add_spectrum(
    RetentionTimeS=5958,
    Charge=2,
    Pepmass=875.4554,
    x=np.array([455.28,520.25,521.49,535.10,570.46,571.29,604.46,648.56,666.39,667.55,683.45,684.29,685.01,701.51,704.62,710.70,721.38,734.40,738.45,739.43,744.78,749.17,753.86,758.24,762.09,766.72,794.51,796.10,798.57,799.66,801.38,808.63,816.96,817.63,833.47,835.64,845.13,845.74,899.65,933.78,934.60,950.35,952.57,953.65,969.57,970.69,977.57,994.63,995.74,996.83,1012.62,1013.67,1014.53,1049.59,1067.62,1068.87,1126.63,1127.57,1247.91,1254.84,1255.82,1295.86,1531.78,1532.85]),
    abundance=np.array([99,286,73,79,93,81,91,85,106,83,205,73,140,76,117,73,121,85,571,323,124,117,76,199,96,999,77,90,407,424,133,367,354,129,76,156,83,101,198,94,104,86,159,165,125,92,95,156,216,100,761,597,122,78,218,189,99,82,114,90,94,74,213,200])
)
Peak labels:
738.45 → y_6
952.57 → y_8 +TI
1067.62 → y_9 +D
1295.86 → y_11 +DI
455.28 → b_4
570.46 → b_5 +D
683.45 → b_6 +I
798.57 → b_7 +D
899.65 → b_8 +T
1012.62 → b_9 +I
1126.63 → b_10 +N
1254.84 → b_11 +Q
685.01 → b_12++ +N
1531.78 → b_13 +Y
766.72 → b_13++
816.96 → b_14++ +T
721.38 → y_6-NH3
833.47 → y_7-H2O
934.60 → y_8-H2O
1049.59 → y_9-H2O
666.39 → b_6-NH3
994.63 → b_9-H2O
684.29 → b_6 iso1
739.43 → y_6 iso1
1013.67 → b_9 iso1
1127.57 → b_10 iso1
1532.85 → b_13 iso1
Possible sequences:
1. [Carbamyl]-LKGLDIDTINQNYTV, 65%
2. LK[Carbamyl]GLDIDTINQNYTV, 20%
Observed mass: 1748.896 Da

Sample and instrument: The study covers Triticum aestivum and [Pennisetum] glaucum subsp. monodii. Sample conditions: extract: total protein, SDS-PAGE pre-fractionated, in-gel tryptic digest. Digestion enzyme: trypsin. Fragment spectra were generated by CID and measured on LTQ Orbitrap Elite. MS2 resolution: low (0.5 m/z tolerance).